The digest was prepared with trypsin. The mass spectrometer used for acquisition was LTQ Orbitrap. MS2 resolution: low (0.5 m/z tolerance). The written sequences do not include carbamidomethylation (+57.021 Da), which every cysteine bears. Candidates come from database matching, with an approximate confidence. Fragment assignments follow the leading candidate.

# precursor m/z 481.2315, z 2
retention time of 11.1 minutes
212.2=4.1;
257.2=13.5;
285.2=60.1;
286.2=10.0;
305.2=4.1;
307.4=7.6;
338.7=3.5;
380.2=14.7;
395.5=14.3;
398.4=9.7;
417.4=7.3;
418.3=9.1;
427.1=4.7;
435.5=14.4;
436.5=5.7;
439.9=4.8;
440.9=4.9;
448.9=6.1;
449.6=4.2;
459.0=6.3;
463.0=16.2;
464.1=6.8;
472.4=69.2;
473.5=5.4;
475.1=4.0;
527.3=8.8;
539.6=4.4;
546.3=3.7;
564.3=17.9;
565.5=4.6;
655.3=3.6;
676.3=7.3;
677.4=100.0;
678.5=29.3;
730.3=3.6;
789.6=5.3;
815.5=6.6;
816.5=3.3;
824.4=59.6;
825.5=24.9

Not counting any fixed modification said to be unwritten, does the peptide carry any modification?
No, nothing to report.

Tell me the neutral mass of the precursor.
960.448 Da, obtained as 2 × (m/z − 1.00728).

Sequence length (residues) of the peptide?
It has 7 residues.

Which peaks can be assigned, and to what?
y4 at 564.3 | y5 at 677.4 | y6 at 824.4 | b2 at 285.2 | b3 at 398.4 | b4 at 527.3 | b5 at 655.3 | b6 at 815.5 | y3-NH3 at 418.3 | y4-H2O at 546.3 | b3-H2O at 380.2 | a2 at 257.2 | prec-H2O++ at 472.4 | y4 isotope at 565.5 | y5 isotope at 678.5 | b6 isotope at 816.5 | y6 isotope at 825.5

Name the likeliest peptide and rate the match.
HFIEQCK, probability 99%

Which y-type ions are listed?
y4, y5 and y6.

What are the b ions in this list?
b2, b3, b4, b5 and b6.